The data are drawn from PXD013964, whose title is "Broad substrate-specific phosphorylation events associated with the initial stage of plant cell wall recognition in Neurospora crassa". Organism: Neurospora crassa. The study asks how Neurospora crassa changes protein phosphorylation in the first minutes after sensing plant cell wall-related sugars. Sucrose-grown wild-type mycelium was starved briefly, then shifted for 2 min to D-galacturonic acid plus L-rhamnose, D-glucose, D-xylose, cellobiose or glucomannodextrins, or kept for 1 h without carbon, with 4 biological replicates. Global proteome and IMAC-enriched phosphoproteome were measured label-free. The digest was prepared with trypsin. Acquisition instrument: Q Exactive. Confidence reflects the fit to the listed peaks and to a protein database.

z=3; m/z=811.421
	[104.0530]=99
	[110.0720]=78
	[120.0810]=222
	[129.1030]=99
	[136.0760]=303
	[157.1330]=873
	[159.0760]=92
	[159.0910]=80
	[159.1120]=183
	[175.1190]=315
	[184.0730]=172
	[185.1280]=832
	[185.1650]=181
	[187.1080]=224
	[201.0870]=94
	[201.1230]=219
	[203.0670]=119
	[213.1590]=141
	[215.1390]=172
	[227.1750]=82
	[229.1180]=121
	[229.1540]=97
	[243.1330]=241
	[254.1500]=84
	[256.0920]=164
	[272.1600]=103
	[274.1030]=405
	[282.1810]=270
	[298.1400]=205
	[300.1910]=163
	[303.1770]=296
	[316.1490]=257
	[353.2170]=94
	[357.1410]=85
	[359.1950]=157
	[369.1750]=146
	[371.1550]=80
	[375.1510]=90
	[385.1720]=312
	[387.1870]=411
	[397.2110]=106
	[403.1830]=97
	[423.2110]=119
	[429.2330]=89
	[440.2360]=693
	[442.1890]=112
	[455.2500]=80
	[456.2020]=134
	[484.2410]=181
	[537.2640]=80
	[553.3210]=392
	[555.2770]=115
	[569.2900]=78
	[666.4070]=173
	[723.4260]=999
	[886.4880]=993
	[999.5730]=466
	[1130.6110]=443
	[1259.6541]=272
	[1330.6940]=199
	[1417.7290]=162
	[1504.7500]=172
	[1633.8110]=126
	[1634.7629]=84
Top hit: IASDLSVIESSAEMLYGLIHQR
Est. probability: 99%
Elemental formula: C106H174N28O35S
Explained intensity: 86%
Backbone bonds with an ion: 17 of 21
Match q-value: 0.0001
Neutral mass: 2431.241 Da
Residues the ladder does not order: I1-A2, L5-I8
Matched peaks:
	[104.0530]=99 = M immonium
	[110.0720]=78 = H immonium
	[120.0810]=222 = none
	[129.1030]=99 = none
	[136.0760]=303 = Y immonium
	[157.1330]=873 = a2
	[159.0760]=92 = int(AS)
	[159.0910]=80 = none
	[159.1120]=183 = int(SV-28)
	[175.1190]=315 = y1
	[184.0730]=172 = none
	[185.1280]=832 = b2
	[185.1650]=181 = int(VI-28)
	[187.1080]=224 = int(SV)
	[201.0870]=94 = int(AE)
	[201.1230]=219 = int(LS)
	[203.0670]=119 = int(SD)
	[213.1590]=141 = int(VI)
	[215.1390]=172 = int(IE-28)
	[227.1750]=82 = int(LI)
	[229.1180]=121 = int(DL)
	[229.1540]=97 = none
	[243.1330]=241 = int(IE)
	[254.1500]=84 = b3-18
	[256.0920]=164 = int(ASD-18)
	[272.1600]=103 = b3
	[274.1030]=405 = int(ASD)
	[282.1810]=270 = int(LSV-18)
	[298.1400]=205 = int(SDL-18)
	[300.1910]=163 = int(LSV)
	[303.1770]=296 = y2
	[316.1490]=257 = int(SDL)
	[353.2170]=94 = none
	[357.1410]=85 = none
	[359.1950]=157 = a4
	[369.1750]=146 = b4-18
	[371.1550]=80 = none
	[375.1510]=90 = int(ESSA)
	[385.1720]=312 = none
	[387.1870]=411 = b4
	[397.2110]=106 = none
	[403.1830]=97 = int(SDLS)
	[423.2110]=119 = y3-17
	[429.2330]=89 = int(SVIE)
	[440.2360]=693 = y3
	[442.1890]=112 = none
	[455.2500]=80 = none
	[456.2020]=134 = none
	[484.2410]=181 = none
	[537.2640]=80 = none
	[553.3210]=392 = y4
	[555.2770]=115 = none
	[569.2900]=78 = b6-18
	[666.4070]=173 = y5
	[723.4260]=999 = y6
	[886.4880]=993 = y7
	[999.5730]=466 = y8
	[1130.6110]=443 = y9
	[1259.6541]=272 = y10
	[1330.6940]=199 = y11
	[1417.7290]=162 = y12
	[1504.7500]=172 = y13
	[1633.8110]=126 = y14
	[1634.7629]=84 = none